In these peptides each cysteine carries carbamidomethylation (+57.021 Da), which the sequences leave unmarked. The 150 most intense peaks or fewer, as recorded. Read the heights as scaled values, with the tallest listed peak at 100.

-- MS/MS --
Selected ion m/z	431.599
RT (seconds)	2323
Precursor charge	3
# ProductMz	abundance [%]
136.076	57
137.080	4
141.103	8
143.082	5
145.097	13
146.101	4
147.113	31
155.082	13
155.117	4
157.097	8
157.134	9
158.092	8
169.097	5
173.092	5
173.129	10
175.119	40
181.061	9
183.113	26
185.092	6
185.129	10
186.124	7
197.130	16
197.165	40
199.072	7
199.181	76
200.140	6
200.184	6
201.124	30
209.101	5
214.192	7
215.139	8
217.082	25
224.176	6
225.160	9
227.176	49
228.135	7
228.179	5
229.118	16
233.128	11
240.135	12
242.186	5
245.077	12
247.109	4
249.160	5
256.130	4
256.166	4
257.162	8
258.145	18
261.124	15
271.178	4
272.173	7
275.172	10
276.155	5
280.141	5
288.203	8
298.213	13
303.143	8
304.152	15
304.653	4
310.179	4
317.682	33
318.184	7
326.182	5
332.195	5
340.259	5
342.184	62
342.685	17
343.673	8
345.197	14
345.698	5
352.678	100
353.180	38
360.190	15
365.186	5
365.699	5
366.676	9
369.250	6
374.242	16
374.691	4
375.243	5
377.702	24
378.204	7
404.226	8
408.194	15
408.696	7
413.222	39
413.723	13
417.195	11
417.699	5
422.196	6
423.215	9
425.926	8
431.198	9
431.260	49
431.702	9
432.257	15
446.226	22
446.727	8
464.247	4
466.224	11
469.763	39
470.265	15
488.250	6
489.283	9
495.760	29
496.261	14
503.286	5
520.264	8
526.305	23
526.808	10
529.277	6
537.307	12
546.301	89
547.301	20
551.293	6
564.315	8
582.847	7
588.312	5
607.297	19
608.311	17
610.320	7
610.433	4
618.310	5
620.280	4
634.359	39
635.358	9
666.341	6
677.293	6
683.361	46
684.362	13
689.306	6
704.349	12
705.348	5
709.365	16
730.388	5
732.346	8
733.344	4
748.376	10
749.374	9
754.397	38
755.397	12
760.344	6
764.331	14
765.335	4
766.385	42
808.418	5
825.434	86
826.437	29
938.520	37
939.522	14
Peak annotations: y1 175.12, y2 288.20, y4 489.28, y5 546.30, y6 683.36, y6 2+ 342.18, y7 754.40, y7 2+ 377.70, y8 825.43, y8 2+ 413.22, y9 938.52, y9 2+ 469.76, y10 2+ 526.31, y11 2+ 582.85, b2 242.19, b6 610.43, y1-NH3 158.09, y2-NH3 271.18, y5-NH3 529.28, b2-H2O 224.18, b2-NH3 225.16, a2 214.19, parent-NH3 3+ 425.93, int(IAA) 256.17, int(AAH) 280.14, int(IIA) 298.21, int(III) 340.26, int(IIAA) 369.25, y6 2+ 13C 342.69, y7 2+ 13C 378.20, y8 2+ 13C 413.72, y9 2+ 13C 470.27, y10 2+ 13C 526.81, y5 13C 547.30, y6 13C 684.36, y7 13C 755.40, y8 13C 826.44, y9 13C 939.52
Call: KIIIAAHGNSLR
Certainty: confident
PTMs: none | Molecular formula: C57H101N19O15 | Monoisotopic mass: 1291.7725 Da | Explained intensity: 35% | Cleavages seen: 10 of 11 | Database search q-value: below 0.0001 | From protein: Phosphoglycerate mutase (PGLYM, Q3S2I9) | Taxon: Bombyx mori | Observed mass: 1291.775 Da | Order taken from the database: N9-S10

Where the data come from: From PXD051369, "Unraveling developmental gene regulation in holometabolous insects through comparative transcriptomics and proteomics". The sample derives from Bombyx mori. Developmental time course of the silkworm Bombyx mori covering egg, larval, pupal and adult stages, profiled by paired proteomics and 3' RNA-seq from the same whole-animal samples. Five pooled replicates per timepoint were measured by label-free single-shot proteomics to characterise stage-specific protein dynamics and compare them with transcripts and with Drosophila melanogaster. Sample conditions: material: whole animal; time: pupa, day 3 post-pupation; stage: pupa. The enzyme used for digestion was trypsin. Acquisition: HCD on Orbitrap Exploris 480.